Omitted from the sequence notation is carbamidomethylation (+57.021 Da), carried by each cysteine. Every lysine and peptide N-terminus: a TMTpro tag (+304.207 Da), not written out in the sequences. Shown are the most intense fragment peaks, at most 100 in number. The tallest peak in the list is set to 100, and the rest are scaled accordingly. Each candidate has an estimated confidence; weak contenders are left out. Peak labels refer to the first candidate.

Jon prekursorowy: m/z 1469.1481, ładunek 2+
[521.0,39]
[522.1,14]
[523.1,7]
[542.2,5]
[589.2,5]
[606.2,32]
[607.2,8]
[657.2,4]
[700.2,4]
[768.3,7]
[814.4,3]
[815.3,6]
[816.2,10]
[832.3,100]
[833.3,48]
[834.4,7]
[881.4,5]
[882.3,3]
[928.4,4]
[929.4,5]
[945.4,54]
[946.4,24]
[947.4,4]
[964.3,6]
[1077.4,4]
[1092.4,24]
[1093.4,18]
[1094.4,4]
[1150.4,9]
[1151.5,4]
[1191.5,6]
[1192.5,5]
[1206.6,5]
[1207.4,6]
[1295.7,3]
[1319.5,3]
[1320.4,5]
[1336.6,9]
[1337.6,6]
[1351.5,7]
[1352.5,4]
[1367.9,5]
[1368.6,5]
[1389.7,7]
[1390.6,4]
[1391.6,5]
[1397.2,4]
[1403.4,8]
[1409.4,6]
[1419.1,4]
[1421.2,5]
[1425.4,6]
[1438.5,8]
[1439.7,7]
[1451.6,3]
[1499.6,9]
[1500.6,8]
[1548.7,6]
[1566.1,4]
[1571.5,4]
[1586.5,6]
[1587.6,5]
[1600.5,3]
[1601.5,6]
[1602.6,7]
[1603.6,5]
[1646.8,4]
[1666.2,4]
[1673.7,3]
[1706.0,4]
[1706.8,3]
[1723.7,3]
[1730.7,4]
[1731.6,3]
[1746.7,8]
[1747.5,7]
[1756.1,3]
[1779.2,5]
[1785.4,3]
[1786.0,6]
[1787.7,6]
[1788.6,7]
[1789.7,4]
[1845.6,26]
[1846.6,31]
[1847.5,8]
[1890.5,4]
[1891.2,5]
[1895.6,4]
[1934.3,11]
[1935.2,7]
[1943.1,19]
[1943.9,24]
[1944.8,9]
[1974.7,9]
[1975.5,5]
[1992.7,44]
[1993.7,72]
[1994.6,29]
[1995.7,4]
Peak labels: 832.3: y8, 945.4: y9 +L, 1092.4: y10 +F, 1191.5: y11 +V, 1351.5: y12 +C, 1438.5: y13 +S, 1730.7: y15 +EY, 1787.7: y16 +G, 964.3: b6, 1150.4: b7 +W, 1207.4: b8 +G, 1336.6: b9 +E, 1499.6: b10 +Y, 1746.7: b12 +SC, 1845.6: b13 +V, 1992.7: b14 +F, 589.2: y6-17, 814.4: y8-18, 815.3: y8-17, 928.4: y9-17, 1319.5: b9-17, 1974.7: b14-18, 606.2: y6 or b3, 833.3: y8+i, 1093.4: y10+i, 1151.5: b7+i, 1192.5: y11+i, 1337.6: b9+i, 1352.5: y12+i, 1439.7: y13+i, 1500.6: b10+i, 1731.6: y15+i, 1747.5: b12+i, 1788.6: y16+i, 1846.6: b13+i, 1975.5: b14-18+i
Leading candidate: VDSDDQWGEYSCVFLPEPM[Oxidation]GTAN
Estimated confidence: 85%
Close rivals: VDSDDQWGEYSCVFLPEP[Oxidation]MGTAN (confidence 15%)
The fragments leave the site open.
Chemical formula: C121[13C]7H186N28[15N]2O45S2
Calculated monoisotopic mass: 2936.2805 Da
Intensity explained: 52%
Bonds covered: 10 of 22
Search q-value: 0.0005
Protein's organism: Homo sapiens
Neutral mass: 2936.282 Da
Termini: one end was not made by the enzyme

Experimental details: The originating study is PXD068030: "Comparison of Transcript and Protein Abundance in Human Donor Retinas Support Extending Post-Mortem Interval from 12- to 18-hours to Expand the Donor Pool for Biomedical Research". The analysed material came from Homo sapiens. Sample details: material: retina (macular punch inferior to fovea); mixed in multiplex: post-mortem interval 12 h and 18 h, 7 donors; fraction: high pH fraction 21% acetonitrile. Proteolysis: trypsin. The peptide ions were fragmented by CID; the mass spectrometer was Orbitrap Eclipse. Fragments were measured at unit resolution, so match them within 0.5 m/z.